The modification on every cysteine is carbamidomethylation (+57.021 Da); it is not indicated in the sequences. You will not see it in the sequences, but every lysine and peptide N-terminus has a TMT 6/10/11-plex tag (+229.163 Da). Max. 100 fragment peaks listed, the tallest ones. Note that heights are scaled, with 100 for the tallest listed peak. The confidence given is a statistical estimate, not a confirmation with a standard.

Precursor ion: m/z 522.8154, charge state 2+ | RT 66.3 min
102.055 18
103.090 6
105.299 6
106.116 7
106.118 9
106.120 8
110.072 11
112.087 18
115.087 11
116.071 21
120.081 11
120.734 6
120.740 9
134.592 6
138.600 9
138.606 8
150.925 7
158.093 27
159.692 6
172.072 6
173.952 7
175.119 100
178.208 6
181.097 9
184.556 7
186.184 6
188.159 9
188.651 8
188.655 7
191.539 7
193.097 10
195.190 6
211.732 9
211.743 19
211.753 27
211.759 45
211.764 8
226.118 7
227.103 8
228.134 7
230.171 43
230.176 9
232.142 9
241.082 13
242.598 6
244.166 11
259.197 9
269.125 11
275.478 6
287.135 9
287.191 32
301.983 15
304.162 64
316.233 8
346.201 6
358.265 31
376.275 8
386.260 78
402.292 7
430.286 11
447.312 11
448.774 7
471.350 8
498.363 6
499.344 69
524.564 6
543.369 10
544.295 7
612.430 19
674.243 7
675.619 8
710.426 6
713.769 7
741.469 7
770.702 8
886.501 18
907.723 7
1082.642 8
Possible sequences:
1) GVILEER, probability 98%
Modified residues: only the fixed ones | Molecular formula: C43[13C]4H82N11[15N]O14 | Calculated mass: 1043.6178 Da | Mass error: -1.5 ppm | Cleavages seen: 6 of 6 | Source protein: Signal recognition particle receptor subunit alpha homolog (SrpRalpha, Q9U5L1) | Species: Drosophila melanogaster | Stretches of unproven order: none
Peak assignments: [(175.119, "y_1"), (304.162, "y_2"), (287.191, "b_1"), (386.260, "b_2"), (499.344, "b_3"), (612.430, "b_4"), (741.469, "b_5"), (158.093, "y_1-17"), (287.135, "y_2-17"), (259.197, "a_1"), (358.265, "a_2"), (471.350, "a_3"), (102.055, "Imm-E"), (112.087, "Imm-R-17"), (230.171, "whole tag")]

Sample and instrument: Biological source: Drosophila melanogaster. Sample details: material: whole embryos; time: 3-5 h after egg laying (post-MZT); extract: iPOND streptavidin pull-down of EdU-labelled nascent chromatin; multiplexed conditions: EdU pulse and thymidine chase replicates. Digest: trypsin. For these spectra the fragmentation method was HCD.